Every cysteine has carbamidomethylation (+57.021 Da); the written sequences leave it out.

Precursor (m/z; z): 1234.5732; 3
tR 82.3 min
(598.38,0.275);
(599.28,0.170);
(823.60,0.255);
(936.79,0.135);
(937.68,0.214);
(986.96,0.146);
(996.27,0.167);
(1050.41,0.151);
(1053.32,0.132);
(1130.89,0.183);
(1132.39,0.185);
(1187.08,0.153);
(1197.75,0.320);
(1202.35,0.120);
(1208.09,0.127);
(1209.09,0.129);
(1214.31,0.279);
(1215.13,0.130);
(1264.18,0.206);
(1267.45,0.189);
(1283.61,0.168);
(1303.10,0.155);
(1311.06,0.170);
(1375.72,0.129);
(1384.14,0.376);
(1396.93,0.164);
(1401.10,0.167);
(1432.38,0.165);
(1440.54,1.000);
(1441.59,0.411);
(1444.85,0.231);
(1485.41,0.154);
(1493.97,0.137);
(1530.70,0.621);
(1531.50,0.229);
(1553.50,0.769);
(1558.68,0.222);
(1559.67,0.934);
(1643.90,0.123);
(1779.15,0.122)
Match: unassigned
Neutral mass: 3700.698 Da

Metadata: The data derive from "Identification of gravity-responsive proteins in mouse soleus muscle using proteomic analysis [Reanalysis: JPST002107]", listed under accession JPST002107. Derived from Mus musculus. The sample: strain: C57BL/6J; material: soleus muscle; treatment: hypergravity. The digest was prepared with trypsin. Source instrument: LTQ Orbitrap Elite. Fragments were measured at unit resolution, so match them within 0.5 m/z.